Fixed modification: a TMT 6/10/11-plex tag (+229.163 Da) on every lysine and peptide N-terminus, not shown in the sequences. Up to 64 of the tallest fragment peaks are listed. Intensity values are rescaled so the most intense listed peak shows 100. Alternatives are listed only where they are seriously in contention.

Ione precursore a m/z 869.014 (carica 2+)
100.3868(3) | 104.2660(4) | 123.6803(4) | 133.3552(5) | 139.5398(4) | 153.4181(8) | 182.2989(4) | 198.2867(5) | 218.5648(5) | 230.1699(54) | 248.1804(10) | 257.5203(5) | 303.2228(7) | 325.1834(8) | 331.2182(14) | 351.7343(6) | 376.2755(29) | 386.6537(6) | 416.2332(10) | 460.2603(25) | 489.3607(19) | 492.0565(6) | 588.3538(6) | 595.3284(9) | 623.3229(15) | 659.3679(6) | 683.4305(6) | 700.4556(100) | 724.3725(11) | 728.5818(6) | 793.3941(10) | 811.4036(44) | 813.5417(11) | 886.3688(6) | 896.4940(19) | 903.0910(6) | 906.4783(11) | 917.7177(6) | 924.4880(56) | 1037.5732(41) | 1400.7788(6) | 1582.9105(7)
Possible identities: {"TEYTSLIPNLK": "99%"}
Mods: only the fixed ones | Elemental formula: C74[13C]8H135N15[15N]2O23 | Calculated monoisotopic mass: 1736.0126 Da | Cleavages seen: 9 of 10 | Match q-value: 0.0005 | Precursor neutral mass: 1736.013 Da | Stretches of unproven order: P8-N9
Ion assignments: {"230.1699": "whole tag", "303.2228": "a1", "331.2182": "b1", "376.2755": "y1", "460.2603": "b2", "489.3607": "y2", "595.3284": "a3", "623.3229": "b3", "683.4305": "y4-NH3", "700.4556": "y4", "724.3725": "b4", "793.3941": "b5-H2O", "811.4036": "b5", "813.5417": "y5", "896.4940": "a6", "906.4783": "b6-H2O", "924.4880": "b6", "1037.5732": "b7"}

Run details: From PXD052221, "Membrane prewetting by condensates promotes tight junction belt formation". Material from Canis lupus familiaris was analysed. Recorded for this sample: strain: MDCK-II. Cleaved with trypsin. Note that the instrument was Orbitrap Fusion Lumos.